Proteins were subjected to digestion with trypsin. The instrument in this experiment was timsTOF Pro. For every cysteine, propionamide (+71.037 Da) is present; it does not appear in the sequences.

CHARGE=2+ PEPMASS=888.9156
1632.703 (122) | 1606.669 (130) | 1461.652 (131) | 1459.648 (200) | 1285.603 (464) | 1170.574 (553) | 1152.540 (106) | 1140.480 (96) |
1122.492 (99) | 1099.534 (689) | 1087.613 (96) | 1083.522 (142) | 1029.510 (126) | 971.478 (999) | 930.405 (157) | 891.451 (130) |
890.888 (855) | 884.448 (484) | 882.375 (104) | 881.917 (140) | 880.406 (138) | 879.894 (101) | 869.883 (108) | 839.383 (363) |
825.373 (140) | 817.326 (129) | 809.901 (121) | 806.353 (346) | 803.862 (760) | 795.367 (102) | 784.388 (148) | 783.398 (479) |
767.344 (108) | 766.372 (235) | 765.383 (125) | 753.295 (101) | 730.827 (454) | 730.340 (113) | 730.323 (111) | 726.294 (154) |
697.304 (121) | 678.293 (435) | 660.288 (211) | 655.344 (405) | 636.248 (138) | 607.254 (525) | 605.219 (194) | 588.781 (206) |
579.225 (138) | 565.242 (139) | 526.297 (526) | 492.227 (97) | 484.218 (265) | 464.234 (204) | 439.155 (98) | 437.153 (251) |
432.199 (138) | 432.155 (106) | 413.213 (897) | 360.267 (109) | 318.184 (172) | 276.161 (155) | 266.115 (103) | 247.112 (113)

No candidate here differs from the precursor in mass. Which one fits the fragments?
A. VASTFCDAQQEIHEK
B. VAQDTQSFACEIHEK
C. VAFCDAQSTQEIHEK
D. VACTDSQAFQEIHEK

Choice C, VAFCDAQSTQEIHEK.

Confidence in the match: 0.99
Peak labels:
b3	318.184
y3	413.213
a4	464.234
b4	492.227
y4	526.297
b5	607.254
y5	655.344
b6-H2O	660.288
b6	678.293
y12^2+	730.323
y6-H2O	765.383
y6-NH3	766.372
y6	783.398
y13^2+	803.862
b7	806.353
y14^2+	839.383
p-NH3^2+	880.406
y7	884.448
y8	971.478
y9	1099.534
b10	1122.492
y10	1170.574
y11	1285.603
y12	1459.648